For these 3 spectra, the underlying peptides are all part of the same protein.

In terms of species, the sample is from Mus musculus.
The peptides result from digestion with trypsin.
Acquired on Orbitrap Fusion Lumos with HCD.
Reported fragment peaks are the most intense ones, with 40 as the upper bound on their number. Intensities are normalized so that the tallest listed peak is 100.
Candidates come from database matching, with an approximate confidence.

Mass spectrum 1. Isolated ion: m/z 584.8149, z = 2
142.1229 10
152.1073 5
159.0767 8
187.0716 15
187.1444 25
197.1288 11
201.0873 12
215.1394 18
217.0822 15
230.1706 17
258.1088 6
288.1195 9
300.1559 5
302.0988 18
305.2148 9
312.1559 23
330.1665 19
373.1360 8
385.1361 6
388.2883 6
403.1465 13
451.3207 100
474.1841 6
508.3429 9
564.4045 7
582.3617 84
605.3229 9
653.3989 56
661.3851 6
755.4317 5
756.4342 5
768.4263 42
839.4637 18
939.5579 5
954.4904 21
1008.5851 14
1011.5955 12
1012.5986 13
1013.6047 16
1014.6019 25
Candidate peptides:
- LTDADAMK(tmtpro) | 0.99
Ion assignments:
  159.0767 DA-CO internal
  187.0716 DA internal
  187.1444 a2
  197.1288 b2-H2O
  215.1394 b2
  217.0822 TD internal
  258.1088 ADA internal
  288.1195 TDA internal
  302.0988 DAD internal
  305.2148 whole tag
  312.1559 b3-H2O
  330.1665 b3
  373.1360 DADA internal
  403.1465 TDAD internal
  451.3207 y1
  582.3617 y2
  653.3989 y3
  768.4263 y4
  839.4637 y5
  954.4904 y6

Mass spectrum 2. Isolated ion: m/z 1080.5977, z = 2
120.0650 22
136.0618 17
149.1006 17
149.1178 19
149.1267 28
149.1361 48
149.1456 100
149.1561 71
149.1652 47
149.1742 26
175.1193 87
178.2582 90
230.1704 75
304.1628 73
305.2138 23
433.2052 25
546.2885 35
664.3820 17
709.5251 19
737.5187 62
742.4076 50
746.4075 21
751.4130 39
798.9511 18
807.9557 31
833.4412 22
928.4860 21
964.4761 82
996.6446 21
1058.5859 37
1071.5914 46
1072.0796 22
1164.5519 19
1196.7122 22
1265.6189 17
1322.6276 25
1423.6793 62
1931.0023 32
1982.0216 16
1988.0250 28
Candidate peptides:
- (tmtpro)-K(tmtpro)TGTAEMSSILEER | 0.99
Ion assignments:
  175.1193 y1
  304.1628 y2
  305.2138 whole tag
  433.2052 y3
  546.2885 y4
  664.3820 b7++
  709.5251 a1
  737.5187 b1
  742.4076 b9-H2O++
  746.4075 y6
  751.4130 b9++
  798.9511 b10-H2O++
  807.9557 b10++
  833.4412 y7
  964.4761 y8
  996.6446 b4
  1071.5914 parent-H2O++
  1072.0796 parent-NH3++
  1164.5519 y10
  1196.7122 b6
  1265.6189 y11
  1322.6276 y12
  1423.6793 y13

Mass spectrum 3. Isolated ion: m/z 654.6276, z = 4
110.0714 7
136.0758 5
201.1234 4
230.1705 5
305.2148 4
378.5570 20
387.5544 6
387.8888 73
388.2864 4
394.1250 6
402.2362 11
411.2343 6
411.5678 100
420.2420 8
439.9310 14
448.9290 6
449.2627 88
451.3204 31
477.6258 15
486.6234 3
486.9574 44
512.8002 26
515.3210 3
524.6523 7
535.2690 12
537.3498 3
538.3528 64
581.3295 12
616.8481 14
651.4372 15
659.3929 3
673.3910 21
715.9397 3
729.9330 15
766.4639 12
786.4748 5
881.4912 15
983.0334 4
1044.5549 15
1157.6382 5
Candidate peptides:
- (tmtpro)-DN(deam)GK(tmtpro)HALIIYDDLSK(tmtpro) | 0.99
Ion assignments:
  110.0714 imm(H)
  136.0758 imm(Y)
  201.1234 LS internal
  305.2148 whole tag
  387.8888 b5+++
  394.1250 YDD internal
  411.5678 b6+++
  420.2420 b1
  449.2627 b7+++
  451.3204 y1
  486.9574 b8+++
  512.8002 b4++
  524.6523 b9+++
  535.2690 b2
  538.3528 y2
  581.3295 b5++
  616.8481 b6++
  651.4372 y3
  673.3910 b7++
  729.9330 b8++
  766.4639 y4
  786.4748 b9++
  881.4912 y5
  983.0334 b12++
  1044.5549 y6
  1157.6382 y7

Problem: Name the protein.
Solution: ATP synthase F(1) complex subunit alpha, mitochondrial (Atp5f1a, Q03265).

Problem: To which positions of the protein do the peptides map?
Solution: KTGTAEMSSILEER (45-58), LTDADAMK (263-270), DNGKHALIIYDDLSK (302-316).

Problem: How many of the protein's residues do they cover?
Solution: Residue count: 37 covered of 553 total (7%).